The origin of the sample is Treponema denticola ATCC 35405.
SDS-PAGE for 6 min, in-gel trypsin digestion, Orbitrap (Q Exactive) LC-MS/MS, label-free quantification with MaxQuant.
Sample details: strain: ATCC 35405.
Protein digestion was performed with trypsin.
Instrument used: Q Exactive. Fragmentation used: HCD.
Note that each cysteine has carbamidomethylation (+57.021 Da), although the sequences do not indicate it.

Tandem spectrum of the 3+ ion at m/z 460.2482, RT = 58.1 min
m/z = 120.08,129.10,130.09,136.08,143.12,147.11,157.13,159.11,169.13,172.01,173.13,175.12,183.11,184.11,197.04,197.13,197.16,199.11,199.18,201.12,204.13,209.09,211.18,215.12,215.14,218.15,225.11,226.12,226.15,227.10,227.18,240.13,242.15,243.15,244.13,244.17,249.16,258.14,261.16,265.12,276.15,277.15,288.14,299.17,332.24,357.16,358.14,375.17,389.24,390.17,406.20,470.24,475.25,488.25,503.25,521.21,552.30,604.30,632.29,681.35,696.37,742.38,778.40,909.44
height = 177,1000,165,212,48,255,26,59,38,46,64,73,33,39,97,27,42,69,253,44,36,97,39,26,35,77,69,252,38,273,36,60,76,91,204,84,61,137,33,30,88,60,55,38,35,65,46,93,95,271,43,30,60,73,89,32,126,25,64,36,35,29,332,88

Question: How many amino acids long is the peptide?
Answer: Peptide length = 11 residues.

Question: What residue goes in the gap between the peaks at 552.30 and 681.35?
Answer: For a gap of 129.05, the match is glutamate (E), with residue mass 129.04.

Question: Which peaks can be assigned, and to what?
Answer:
y1-H2O: 129.10
y1-NH3: 130.09
imm(Y): 136.08
y1: 147.11
a2: 199.18
b2: 227.18
y2-H2O: 258.14
y2: 276.15
internal MPE: 358.14
internal DKM: 375.17
y3: 389.24
internal PEY: 390.17
internal EYL: 406.20
internal LDKM: 488.25
internal PEYL: 503.25
internal MPEY: 521.21
y4: 552.30
internal PEYLE: 632.29
y5: 681.35
y6: 778.40
y7: 909.44

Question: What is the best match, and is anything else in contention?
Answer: LLDKMPEYLEK
How sure: 99%

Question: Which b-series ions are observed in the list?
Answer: b2.